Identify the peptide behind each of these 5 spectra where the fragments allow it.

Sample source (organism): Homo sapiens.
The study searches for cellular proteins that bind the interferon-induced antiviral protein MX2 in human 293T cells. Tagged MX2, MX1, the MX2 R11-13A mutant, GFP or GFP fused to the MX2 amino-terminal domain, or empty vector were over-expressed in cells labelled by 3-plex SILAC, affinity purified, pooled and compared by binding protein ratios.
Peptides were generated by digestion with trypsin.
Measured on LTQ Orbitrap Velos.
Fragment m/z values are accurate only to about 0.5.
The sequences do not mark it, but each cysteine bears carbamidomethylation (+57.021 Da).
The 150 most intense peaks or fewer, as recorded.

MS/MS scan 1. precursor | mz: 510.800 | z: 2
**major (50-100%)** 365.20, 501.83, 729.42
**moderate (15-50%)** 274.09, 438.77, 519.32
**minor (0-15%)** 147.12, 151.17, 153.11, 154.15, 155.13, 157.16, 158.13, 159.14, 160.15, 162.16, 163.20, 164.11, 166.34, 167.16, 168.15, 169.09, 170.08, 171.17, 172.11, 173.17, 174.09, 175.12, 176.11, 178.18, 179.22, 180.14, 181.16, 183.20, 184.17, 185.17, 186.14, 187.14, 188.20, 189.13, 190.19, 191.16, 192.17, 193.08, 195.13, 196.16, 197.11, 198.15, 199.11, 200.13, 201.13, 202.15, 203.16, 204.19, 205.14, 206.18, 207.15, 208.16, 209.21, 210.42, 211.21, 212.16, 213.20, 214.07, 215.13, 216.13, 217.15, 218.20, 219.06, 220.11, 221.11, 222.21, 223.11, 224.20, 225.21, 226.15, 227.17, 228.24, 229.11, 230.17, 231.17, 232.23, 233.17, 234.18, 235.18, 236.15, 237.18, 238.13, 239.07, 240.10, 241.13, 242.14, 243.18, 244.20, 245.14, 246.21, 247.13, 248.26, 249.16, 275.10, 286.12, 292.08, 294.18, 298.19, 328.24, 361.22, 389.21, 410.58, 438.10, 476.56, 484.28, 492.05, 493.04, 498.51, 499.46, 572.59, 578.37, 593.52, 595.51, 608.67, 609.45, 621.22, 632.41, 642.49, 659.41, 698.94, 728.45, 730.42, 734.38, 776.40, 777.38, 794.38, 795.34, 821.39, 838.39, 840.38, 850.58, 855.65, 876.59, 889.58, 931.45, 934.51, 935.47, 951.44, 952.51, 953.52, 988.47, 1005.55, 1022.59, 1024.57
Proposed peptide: GSFPLPQLR[+6.0201]
Chance of being right: 99%
PTMs: a heavy SILAC label on R9; Elemental formula: C41[13C]6H75N13O12; Bond coverage: 5 of 8; Order not fixed by the main ion series: G1-S2, P6-L8
Annotation:
y4	519.32
y5	632.41
y6	729.42
y6^2	365.20
y7^2	438.77
b3	292.08
b4	389.21
b8	840.38
b3-H2O	274.09
b5-H2O	484.28
a4	361.22
precursor-H2O^2	501.83
y6 isotope	730.42

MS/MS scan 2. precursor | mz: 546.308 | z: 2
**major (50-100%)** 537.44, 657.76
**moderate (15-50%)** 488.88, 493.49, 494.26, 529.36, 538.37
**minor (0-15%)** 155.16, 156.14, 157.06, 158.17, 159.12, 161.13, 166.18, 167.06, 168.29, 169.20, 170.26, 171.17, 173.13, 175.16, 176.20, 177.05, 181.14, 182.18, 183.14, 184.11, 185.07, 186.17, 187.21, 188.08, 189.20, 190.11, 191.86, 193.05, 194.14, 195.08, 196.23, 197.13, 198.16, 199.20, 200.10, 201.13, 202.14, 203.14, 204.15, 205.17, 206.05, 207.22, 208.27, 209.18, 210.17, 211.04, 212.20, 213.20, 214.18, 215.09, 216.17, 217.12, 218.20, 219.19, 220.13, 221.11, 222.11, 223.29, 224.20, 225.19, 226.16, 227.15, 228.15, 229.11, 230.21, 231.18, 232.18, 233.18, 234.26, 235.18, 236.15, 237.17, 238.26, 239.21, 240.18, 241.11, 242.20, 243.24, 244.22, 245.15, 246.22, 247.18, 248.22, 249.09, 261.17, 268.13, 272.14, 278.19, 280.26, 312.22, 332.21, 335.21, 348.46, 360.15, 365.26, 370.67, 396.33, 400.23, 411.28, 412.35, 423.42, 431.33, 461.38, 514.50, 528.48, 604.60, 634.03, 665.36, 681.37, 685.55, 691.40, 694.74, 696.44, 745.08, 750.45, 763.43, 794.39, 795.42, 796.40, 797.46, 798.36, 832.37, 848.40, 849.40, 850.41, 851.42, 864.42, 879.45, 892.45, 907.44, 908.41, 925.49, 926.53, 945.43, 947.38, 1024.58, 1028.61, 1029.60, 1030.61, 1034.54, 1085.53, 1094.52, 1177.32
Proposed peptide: R[+10.0083]QQEEILR[+10.0083]
Chance of being right: 75%
Annotation:
y1	185.07
y3	411.28
y7	925.49
b5	681.37
b6	794.39
b7	907.44
y2-H2O	280.26
a7	879.45
precursor-H2O^2	537.44
y3 isotope	412.35
b6 isotope	795.42
y7 isotope	926.53

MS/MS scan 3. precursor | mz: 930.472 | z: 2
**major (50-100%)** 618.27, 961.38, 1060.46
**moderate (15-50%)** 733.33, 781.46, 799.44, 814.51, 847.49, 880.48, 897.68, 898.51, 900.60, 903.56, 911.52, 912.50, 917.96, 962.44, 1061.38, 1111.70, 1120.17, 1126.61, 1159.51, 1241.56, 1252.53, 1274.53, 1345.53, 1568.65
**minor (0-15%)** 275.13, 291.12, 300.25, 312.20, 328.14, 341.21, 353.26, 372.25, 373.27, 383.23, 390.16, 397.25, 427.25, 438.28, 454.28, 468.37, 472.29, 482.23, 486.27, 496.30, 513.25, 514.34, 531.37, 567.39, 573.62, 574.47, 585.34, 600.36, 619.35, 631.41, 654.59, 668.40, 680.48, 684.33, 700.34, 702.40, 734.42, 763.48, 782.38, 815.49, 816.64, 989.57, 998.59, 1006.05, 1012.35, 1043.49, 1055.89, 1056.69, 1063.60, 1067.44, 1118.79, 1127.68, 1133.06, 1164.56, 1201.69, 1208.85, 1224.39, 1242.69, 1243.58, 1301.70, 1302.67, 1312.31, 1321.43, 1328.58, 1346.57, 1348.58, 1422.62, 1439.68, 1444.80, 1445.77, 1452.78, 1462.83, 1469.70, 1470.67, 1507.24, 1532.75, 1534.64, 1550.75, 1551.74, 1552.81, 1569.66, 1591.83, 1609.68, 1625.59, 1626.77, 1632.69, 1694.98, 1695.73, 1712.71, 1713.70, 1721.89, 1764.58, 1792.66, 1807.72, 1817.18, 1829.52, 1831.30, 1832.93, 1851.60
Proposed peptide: LITSVADVVNNDPMVGSK as its M+1 isotope
Chance of being right: 90%
PTMs: none; Elemental formula: C79H135N21O28S; Bond coverage: 14 of 17; Order not fixed by the main ion series: P13-M14, G16-S17
Annotation:
y3	291.12
y4	390.16
y6	618.27
y7	733.33
y8	847.49
y9	961.38
y10	1060.46
y11	1159.51
y12	1274.53
y13	1345.53
y14	1444.80
y16	1632.69
b3	328.14
b5	514.34
b6	585.34
b7	700.34
b8	799.44
b9	898.51
b11	1126.61
b12	1241.56
b14	1469.70
b15	1568.65
b17	1712.71
y4-H2O	372.25
y6-H2O	600.36
y10-NH3	1043.49
y13-NH3	1328.58
b4-H2O	397.25
b5-H2O	496.30
b6-H2O	567.39
b8-H2O	781.46
b9-H2O	880.48
b14-NH3	1452.78
b15-H2O	1550.75
b15-NH3	1551.74
b17-NH3	1695.73
a5	486.27
y6 isotope	619.35
y7 isotope	734.42
b8-H2O isotope	782.38
y9 isotope	962.44
y10 isotope	1061.38
b11 isotope	1127.68
b12 isotope	1242.69
y13 isotope	1346.57
y14 isotope	1445.77
b14 isotope	1470.67
b15-NH3 isotope	1552.81
b15 isotope	1569.66
b17 isotope	1713.70

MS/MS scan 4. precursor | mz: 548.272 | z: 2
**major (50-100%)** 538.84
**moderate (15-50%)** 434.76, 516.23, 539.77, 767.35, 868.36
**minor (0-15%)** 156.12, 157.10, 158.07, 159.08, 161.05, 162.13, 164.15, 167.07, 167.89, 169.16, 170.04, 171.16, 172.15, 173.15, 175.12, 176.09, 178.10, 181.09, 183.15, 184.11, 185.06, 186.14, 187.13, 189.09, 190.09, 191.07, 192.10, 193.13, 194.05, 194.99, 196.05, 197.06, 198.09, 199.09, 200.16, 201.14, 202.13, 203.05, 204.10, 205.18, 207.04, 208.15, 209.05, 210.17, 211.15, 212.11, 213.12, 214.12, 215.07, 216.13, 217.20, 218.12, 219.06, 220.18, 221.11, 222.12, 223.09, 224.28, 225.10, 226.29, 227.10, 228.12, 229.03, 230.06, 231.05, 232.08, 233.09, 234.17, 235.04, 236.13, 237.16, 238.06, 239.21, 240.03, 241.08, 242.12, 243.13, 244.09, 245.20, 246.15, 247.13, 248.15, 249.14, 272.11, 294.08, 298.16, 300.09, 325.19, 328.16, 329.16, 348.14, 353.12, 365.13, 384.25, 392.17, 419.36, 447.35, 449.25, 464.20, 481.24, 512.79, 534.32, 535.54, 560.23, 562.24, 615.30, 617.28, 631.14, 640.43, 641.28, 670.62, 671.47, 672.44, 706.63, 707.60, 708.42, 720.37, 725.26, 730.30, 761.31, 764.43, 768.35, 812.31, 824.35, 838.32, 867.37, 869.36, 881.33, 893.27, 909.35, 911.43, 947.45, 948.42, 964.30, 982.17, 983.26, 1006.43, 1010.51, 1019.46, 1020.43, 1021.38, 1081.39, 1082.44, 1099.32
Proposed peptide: no confident match

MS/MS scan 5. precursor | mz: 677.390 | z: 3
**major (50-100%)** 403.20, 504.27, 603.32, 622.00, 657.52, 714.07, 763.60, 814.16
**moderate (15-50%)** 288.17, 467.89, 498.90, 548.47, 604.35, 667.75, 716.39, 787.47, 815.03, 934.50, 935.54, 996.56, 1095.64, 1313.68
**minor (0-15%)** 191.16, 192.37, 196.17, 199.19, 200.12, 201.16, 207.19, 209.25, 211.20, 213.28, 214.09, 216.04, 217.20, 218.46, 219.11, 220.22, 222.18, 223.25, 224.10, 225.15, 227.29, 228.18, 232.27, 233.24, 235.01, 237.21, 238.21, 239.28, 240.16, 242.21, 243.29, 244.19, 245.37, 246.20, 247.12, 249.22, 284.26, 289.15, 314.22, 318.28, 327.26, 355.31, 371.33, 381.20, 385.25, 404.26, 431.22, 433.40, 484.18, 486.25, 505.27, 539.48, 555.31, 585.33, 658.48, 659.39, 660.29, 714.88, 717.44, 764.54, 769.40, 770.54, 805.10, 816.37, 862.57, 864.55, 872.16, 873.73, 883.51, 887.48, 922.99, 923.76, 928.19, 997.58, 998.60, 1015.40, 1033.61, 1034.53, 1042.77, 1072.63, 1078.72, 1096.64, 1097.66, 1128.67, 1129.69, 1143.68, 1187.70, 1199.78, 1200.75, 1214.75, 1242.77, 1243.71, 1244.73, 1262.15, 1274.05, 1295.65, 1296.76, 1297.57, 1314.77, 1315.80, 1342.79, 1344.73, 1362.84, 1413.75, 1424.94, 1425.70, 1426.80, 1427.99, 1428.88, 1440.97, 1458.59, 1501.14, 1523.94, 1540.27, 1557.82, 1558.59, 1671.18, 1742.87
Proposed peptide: LAVAEALTNLVFALVTDLR as its M+1 isotope
Chance of being right: 85%
PTMs: none; Elemental formula: C93H157N23O27; Bond coverage: 15 of 18; Order not fixed by the main ion series: L1-A2, L7-N9
Annotation:
y2	288.17
y3	403.20
y4	504.27
y5	603.32
y6	716.39
y7	787.47
y8	934.50
y8^2	467.89
y9	1033.61
y16^2	873.73
y17^2	922.99
b3	284.26
b4	355.31
b5	484.18
b6	555.31
b9	883.51
b10	996.56
b10^2	498.90
b11	1095.64
b11^2	548.47
b12	1242.77
b12^2	622.00
b13	1313.68
b13^2	657.52
b14	1426.80
b14^2	714.07
b15^2	763.60
b16^2	814.16
b18^2	928.19
y4-H2O	486.25
y5-H2O	585.33
y16-H2O^2	864.55
b11-H2O^2	539.48
b16-H2O^2	805.10
b17-H2O^2	862.57
y3 isotope	404.26
y4 isotope	505.27
y5 isotope	604.35
y6 isotope	717.44
y8 isotope	935.54
b10 isotope	997.58
y9 isotope	1034.53
b11 isotope	1096.64
b13 isotope	1314.77
b14 isotope	1427.99